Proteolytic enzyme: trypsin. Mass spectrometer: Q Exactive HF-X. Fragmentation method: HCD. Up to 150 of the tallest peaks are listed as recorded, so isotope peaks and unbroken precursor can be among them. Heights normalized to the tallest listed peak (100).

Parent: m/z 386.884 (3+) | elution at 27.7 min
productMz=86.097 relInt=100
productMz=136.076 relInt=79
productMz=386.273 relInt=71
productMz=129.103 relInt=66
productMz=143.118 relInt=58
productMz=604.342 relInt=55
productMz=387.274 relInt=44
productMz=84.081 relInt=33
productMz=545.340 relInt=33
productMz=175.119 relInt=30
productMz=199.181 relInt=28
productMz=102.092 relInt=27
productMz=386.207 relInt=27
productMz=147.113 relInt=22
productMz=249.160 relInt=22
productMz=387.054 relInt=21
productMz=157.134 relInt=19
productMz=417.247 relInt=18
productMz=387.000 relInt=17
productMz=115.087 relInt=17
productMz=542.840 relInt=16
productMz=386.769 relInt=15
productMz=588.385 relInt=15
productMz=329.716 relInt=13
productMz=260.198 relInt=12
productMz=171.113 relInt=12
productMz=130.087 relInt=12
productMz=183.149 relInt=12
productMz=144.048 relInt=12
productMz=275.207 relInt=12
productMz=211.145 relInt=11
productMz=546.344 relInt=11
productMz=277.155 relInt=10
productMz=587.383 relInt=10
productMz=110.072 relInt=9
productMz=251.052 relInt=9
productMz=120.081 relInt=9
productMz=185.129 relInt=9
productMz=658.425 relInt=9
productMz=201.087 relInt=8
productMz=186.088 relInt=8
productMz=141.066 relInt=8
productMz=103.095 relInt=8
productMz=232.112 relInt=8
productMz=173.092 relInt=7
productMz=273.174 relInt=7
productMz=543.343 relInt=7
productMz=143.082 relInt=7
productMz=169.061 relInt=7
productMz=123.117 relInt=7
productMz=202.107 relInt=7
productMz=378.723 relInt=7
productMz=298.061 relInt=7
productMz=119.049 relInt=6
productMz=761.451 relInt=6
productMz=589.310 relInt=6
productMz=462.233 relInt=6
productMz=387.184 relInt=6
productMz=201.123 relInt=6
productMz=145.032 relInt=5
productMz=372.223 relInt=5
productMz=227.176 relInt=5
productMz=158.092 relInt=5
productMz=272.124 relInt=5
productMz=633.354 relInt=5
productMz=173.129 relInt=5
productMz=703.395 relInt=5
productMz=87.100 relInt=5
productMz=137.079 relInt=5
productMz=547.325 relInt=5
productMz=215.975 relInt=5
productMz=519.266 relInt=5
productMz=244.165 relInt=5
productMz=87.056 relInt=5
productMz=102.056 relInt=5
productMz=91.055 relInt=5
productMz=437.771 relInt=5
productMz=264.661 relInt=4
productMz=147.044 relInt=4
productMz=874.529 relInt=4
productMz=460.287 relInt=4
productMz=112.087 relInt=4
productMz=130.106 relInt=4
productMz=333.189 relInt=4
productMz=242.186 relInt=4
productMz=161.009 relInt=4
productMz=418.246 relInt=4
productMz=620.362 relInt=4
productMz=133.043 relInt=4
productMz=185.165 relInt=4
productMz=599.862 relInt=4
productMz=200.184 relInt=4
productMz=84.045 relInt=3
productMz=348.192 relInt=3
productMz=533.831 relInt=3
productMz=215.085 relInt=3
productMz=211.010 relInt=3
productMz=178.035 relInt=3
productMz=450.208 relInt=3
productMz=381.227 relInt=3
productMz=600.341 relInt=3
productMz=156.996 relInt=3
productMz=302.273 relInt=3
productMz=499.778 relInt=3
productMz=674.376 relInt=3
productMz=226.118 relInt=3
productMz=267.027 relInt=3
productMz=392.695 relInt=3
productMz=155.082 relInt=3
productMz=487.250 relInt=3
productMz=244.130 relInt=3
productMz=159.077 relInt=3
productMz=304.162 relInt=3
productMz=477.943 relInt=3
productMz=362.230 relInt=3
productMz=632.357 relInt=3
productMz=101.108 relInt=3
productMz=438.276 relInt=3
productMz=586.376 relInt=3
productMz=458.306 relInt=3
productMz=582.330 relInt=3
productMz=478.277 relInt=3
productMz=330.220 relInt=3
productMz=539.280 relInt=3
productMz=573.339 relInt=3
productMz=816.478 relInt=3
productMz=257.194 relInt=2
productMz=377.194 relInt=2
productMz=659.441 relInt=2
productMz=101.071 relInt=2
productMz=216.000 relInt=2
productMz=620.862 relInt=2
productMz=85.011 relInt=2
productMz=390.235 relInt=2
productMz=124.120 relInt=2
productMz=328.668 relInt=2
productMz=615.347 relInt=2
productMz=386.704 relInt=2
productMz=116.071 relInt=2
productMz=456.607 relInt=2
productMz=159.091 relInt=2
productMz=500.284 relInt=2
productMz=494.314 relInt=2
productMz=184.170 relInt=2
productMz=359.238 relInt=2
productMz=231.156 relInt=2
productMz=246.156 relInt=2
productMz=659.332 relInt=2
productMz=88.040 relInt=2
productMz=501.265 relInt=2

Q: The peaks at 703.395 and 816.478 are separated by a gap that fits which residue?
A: With a residue mass of 113.084, leucine or isoleucine (L/I) matches the gap of 113.083.

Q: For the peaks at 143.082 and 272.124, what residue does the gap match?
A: The gap equals 129.042 and corresponds to glutamate (E), which has a residue mass of 129.043.

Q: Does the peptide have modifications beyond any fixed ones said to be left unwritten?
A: No modifications to list.

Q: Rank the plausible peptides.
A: AAEALAKEDLK
How sure: 0.95
Next best: none close

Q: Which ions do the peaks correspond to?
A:
imm(E-H2O): 84.045
imm(K-NH3): 84.081
imm(L/I): 86.097
imm(L/I) iso1: 87.100
imm(D): 88.040
imm(K): 101.108
imm(E): 102.056
a2: 115.087
y1-H2O: 129.103
y1-NH3: 130.087
y1-H2O iso1: 130.106
b2: 143.082
y1: 147.113
y2-H2O: 242.186
a3: 244.130
y2: 260.198
b3: 272.124
y9-H2O++: 499.778
y5: 632.357
y6: 703.395
y7: 816.478
Another precursor seems to contribute: YLANPLIKDKDKK (4+, m/z 387.23): y2 275.207, b2 277.155, b3 348.192, y3 390.235, b4 462.233, y5 633.354, y6 761.451